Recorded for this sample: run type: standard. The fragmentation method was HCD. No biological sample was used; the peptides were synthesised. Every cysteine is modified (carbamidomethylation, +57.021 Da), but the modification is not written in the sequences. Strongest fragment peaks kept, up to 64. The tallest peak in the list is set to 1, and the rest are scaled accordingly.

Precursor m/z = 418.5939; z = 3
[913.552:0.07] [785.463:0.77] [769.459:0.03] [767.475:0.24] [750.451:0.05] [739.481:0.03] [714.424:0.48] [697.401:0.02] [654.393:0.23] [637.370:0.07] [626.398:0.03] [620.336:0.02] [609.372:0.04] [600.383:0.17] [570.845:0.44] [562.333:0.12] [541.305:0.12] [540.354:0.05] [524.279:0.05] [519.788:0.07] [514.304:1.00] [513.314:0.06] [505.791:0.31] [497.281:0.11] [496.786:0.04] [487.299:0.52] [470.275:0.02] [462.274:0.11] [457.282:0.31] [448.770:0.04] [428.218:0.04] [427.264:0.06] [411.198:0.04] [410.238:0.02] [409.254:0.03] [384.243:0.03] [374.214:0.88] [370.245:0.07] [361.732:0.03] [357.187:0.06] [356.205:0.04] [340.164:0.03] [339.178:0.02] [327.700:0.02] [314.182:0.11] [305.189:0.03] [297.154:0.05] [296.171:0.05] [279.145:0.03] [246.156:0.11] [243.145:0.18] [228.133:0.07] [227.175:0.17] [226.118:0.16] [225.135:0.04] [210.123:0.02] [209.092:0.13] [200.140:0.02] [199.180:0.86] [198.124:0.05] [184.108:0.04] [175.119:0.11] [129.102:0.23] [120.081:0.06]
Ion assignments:
514.304,y9^2
374.214,y3
199.180,a2
785.463,y7
487.299,y4
714.424,y6
570.845,y10^2
505.791,y9-NH3^2
457.282,y8^2
767.475,b7
654.393,b6
243.145,internal-NK
227.175,b2
600.383,y5
562.333,y10-NH3^2
246.156,y2
175.119,y1
314.182,internal-NKA
228.133,internal-IN
637.370,b6-NH3
913.552,y8
427.264,internal-INKA
357.187,y3-NH3
750.451,b7-NH3
540.354,b5
356.205,y3-H2O
448.770,y8-NH3^2
384.243,b7^2
626.398,a6
739.481,a7
305.189,y8^3
697.401,y6-NH3
470.275,y4-NH3
327.700,b6^2
200.140,internal-KA
Top candidate: LINKANLIQAR - confident
Calculated monoisotopic mass: 1252.7616 Da | Error: -1.3 ppm | Matched intensity: 81% | Cleavages seen: 10 of 10 | Neutral mass: 1252.760 Da | Residues the ladder does not order: none